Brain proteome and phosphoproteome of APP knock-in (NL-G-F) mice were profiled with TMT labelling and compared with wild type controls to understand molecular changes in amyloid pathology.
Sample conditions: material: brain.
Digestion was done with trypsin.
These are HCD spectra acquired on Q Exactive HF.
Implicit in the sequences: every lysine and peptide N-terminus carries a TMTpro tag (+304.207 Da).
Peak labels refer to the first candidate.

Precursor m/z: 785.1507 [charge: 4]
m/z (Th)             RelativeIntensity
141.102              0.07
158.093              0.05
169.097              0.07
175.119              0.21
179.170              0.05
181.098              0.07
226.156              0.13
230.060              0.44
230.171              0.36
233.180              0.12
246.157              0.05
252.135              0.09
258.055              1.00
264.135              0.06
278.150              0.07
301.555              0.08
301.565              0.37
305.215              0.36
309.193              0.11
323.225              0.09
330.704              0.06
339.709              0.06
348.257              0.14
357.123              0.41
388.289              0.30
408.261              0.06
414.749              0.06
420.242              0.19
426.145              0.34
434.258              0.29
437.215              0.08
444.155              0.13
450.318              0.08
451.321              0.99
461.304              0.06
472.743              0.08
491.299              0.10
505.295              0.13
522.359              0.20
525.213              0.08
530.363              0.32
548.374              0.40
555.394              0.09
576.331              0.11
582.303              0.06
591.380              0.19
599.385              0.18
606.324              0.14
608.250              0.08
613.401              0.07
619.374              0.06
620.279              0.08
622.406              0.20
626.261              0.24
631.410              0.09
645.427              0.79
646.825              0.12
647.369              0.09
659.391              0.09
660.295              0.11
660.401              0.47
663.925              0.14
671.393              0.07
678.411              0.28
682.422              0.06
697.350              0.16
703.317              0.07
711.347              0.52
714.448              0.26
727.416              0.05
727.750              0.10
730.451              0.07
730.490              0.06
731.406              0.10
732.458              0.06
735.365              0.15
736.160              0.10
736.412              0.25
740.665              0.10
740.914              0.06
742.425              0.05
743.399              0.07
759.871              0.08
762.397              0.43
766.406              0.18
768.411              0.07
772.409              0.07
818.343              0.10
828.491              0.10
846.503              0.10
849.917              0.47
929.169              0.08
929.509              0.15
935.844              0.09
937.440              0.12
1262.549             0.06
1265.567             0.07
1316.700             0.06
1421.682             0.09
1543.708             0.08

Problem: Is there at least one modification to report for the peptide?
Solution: Yes, the following: phosphorylation on T14 and phosphorylation on S17.

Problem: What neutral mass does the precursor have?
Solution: It is 3136.574 Da, since (m/z − 1.00728) × 4 gives that value.

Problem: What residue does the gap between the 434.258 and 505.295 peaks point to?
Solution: The distance between the peaks is 71.037, which fits the residue mass of alanine (A), 71.037.

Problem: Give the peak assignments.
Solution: 451.32 = y1, 645.43 = y3, 711.35 = b11²⁺, 849.92 = b14-H3PO4²⁺, 762.40 = b5, 548.37 = y2, 305.22 = cleaved tag, 530.36 = y2-H2O, 434.26 = b1, 714.45 = y4-H3PO4, 622.41 = y6-H3PO4²⁺, 505.30 = b2, 646.83 = b10²⁺, 576.33 = b3, 647.37 = b4, 1421.68 = b11, 759.87 = b12²⁺, 671.39 = y6²⁺, 619.37 = a4, 582.30 = b9²⁺

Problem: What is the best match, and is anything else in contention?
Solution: EAAADTSGREEPPT(ph)PKS(ph)PPK
How sure: confident, 99%
Alternative assignments: none

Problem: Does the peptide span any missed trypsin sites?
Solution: After R9 and K16; 2 in total.

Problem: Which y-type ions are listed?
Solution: y1, y2, y3 and y6.

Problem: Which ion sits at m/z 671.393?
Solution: m/z 671.393: y6²⁺, the last 6 residues (PKSPPK), charge 2+.